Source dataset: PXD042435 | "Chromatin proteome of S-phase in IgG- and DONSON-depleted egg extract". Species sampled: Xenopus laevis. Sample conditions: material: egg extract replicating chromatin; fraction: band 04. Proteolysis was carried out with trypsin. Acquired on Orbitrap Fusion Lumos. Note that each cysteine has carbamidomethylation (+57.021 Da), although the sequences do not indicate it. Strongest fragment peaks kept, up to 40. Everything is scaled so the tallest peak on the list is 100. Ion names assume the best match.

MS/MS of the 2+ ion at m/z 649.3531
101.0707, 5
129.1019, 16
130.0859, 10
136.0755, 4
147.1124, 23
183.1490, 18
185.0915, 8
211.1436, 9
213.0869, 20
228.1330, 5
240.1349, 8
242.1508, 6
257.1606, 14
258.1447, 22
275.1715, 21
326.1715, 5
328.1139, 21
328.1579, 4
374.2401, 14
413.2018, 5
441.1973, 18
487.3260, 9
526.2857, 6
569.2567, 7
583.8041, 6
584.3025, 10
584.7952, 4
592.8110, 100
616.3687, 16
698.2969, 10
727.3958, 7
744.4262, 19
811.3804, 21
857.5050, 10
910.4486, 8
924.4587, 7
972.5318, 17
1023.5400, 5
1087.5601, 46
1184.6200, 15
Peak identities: 147.1124 [y1 +K]; 275.1715 [y2 +Q]; 374.2401 [y3 +V]; 487.3260 [y4 +L]; 616.3687 [y5 +E]; 744.4262 [y6 +Q]; 857.5050 [y7 +L]; 972.5318 [y8 +D]; 1087.5601 [y9 +D]; 1184.6200 [y10 +P]; 592.8110 [y10++]; 211.1436 [b2 +LP]; 326.1715 [b3 +D]; 441.1973 [b4 +D]; 811.3804 [b7 +LQE]; 924.4587 [b8 +L]; 1023.5400 [b9 +V]; 129.1019 [y1-H2O]; 130.0859 [y1-NH3]; 257.1606 [y2-H2O]; 258.1447 [y2-NH3]; 727.3958 [y6-NH3]; 583.8041 [y10-H2O++]; 584.3025 [y10-NH3++]; 183.1490 [a2]; 413.2018 [a4]; 185.0915 [internal-PD-CO]; 213.0869 [internal-PD]; 228.1330 [internal-VQ]; 242.1508 [internal-LQ]; 328.1139 [internal-PDD]; 569.2567 [internal-PDDLQ]; 698.2969 [internal-PDDLQE]; 101.0707 [Imm-Q]
Peptide: LPDDLQELVQK - 0.99
Modifications: none
Chemical formula: C57H96N14O20
Theoretical neutral mass: 1296.6925 Da
Precursor error: -0.7 ppm
Intensity explained: 94%
Backbone bonds with an ion: 10 of 10
Measured neutral mass: 1296.692 Da
Order not fixed by the main ion series: none